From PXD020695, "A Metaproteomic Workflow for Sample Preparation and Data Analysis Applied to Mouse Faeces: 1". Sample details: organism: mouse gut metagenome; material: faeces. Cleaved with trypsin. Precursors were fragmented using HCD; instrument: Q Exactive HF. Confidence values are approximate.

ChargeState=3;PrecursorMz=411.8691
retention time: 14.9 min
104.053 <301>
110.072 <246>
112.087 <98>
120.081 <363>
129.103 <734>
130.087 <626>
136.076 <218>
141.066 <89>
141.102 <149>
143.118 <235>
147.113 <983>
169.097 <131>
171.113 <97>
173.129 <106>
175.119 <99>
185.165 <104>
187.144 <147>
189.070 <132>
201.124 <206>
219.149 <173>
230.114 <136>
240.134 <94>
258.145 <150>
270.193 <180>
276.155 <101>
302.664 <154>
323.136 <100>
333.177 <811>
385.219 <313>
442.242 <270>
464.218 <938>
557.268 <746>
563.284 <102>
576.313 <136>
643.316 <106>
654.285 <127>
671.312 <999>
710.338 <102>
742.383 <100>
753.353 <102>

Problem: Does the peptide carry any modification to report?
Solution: No.

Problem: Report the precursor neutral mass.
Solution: Take the m/z, subtract 1.00728, multiply what remains by 3, and you get 1232.585 Da.

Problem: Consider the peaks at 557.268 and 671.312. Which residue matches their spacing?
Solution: With a residue mass of 114.043, asparagine (N) matches the gap of 114.044.

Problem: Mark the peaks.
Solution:
y(1) +K: 147.113
y(2) +E: 276.155
y(3) +G: 333.177
y(4) +M: 464.218
y(5) +V: 563.284
b(2) +RL: 270.193
b(3) +D: 385.219
b(4) +G: 442.242
b(5) +D: 557.268
b(6) +N: 671.312
y(1)-H2O: 129.103
y(1)-NH3: 130.087
y(2)-H2O: 258.145
b(6)-NH3: 654.285
b(7)-NH3: 753.353
a(6): 643.316
MG internal: 189.070
imm M: 104.053
imm R-NH3: 112.087

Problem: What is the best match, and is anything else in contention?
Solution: RLDGDNVMGEK (confident, 99%)